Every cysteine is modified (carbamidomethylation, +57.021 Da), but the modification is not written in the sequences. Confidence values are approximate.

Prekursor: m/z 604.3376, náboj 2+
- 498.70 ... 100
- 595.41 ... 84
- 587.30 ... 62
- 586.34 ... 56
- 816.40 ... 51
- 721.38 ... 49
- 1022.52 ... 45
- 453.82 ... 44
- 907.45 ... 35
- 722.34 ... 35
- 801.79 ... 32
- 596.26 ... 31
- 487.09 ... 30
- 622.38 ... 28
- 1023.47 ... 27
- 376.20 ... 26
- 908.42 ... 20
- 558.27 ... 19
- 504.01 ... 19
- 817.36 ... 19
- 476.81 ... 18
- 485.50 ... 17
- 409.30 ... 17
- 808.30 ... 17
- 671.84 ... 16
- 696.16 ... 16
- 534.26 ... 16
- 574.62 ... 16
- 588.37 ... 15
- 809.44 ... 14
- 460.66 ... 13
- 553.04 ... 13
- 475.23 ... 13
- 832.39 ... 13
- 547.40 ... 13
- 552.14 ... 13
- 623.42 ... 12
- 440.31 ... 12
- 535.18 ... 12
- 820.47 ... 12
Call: GKDSVVFVTQK (near certain)
Modifications: none
Elemental formula: C54H90N14O17
Mass error: -0.2 ppm
From protein: Proteasome subunit alpha type (CHLRE_17g705400v5, A8IRE2)
Protein positions: 43-53
Taxon: Chlamydomonas reinhardtii
Precursor neutral mass: 1206.661 Da
Assignments:
mz,ion
376.20,y3
475.23,y4
487.09,b5
558.27,a6
586.34,b6
595.41,prec-H2O 2+
622.38,y5
623.42,y5 M+1
721.38,y6
820.47,y7
832.39,b8
907.45,y8
908.42,y8 M+1
1022.52,y9
1023.47,y9 M+1

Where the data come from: Organism of origin: Chlamydomonas reinhardtii. Sample conditions: run type: fraction series; strain: UTEX 2337 (cell wall-less); material: whole cells; extract: nuclear extract (CelLytic PN kit); method: size exclusion fractionation (BioSep-SEC-s4000), Orbitrap Fusion; fraction: 14. Protease for the digest: trypsin. Fragments were measured at unit resolution, so match them within 0.5 m/z.